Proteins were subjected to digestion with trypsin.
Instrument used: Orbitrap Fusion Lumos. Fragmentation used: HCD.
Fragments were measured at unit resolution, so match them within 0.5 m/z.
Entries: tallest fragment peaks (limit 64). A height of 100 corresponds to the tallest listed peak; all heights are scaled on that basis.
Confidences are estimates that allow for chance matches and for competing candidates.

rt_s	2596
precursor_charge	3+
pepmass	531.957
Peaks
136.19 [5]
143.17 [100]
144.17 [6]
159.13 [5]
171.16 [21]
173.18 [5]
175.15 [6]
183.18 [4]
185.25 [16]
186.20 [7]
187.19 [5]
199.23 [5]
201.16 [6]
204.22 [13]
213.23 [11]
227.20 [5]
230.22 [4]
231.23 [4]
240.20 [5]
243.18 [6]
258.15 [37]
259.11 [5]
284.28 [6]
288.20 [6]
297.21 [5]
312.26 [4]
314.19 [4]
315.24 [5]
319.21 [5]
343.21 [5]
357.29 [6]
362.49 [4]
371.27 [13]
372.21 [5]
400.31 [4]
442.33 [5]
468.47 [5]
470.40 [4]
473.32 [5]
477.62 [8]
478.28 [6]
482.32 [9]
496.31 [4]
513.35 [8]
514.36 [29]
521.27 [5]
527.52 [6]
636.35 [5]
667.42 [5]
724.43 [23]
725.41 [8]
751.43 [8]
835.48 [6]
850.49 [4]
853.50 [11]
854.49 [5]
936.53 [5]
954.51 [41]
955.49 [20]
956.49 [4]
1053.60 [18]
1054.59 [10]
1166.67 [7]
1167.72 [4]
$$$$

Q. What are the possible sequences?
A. GISGILVTEGGKYDGK
Match confidence: 99%

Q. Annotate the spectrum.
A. 136.19 Imm-Y, 143.17 a(2), 171.16 b(2), 204.22 y(2), 230.22 a(3), 240.20 b(3)-H2O, 258.15 b(3), 297.21 b(4)-H2O, 315.24 b(4), 319.21 y(3), 371.27 b(8)++, 400.31 a(5), 477.62 y(9)++, 482.32 y(4), 527.52 y(10)++, 667.42 y(6), 724.43 y(7), 725.41 y(7) M+1, 835.48 y(8)-H2O, 853.50 y(8), 854.49 y(8) M+1, 936.53 y(9)-H2O, 954.51 y(9), 955.49 y(9) M+1, 1053.60 y(10), 1054.59 y(10) M+1, 1166.67 y(11), 1167.72 y(11) M+1

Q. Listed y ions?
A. y2, y3, y4, y6, y7, y8, y9, y10 and y11.

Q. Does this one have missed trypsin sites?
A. 1, on the C-terminal side of K12.

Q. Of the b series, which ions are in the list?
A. b2, b3, b4 and b8.